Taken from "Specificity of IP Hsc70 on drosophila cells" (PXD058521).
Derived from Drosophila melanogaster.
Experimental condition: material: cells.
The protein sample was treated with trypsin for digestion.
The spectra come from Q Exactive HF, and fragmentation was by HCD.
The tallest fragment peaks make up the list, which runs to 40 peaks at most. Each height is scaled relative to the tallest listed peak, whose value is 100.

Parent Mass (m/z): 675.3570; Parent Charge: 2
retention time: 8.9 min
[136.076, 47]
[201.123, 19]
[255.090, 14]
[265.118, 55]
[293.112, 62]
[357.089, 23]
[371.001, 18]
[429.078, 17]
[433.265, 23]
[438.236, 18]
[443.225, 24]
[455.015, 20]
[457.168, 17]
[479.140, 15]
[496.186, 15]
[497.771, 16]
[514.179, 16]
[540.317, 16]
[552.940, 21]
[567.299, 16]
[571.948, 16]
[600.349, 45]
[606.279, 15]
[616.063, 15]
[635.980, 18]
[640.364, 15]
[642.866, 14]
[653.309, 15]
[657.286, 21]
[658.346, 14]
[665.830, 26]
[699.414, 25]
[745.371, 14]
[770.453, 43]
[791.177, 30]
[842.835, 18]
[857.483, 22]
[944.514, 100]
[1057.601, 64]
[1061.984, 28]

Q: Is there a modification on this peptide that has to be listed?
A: No modifications to list.

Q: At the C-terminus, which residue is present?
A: R = arginine.

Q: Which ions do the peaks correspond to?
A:
600.349: y5
699.414: y6 +V
770.453: y7 +A
857.483: y8 +S
944.514: y9 +S
1057.601: y10 +I
293.112: b2 +YE
265.118: a2
201.123: internal-IS
136.076: imm Y

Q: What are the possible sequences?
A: YEISSAVVQTPR - 99%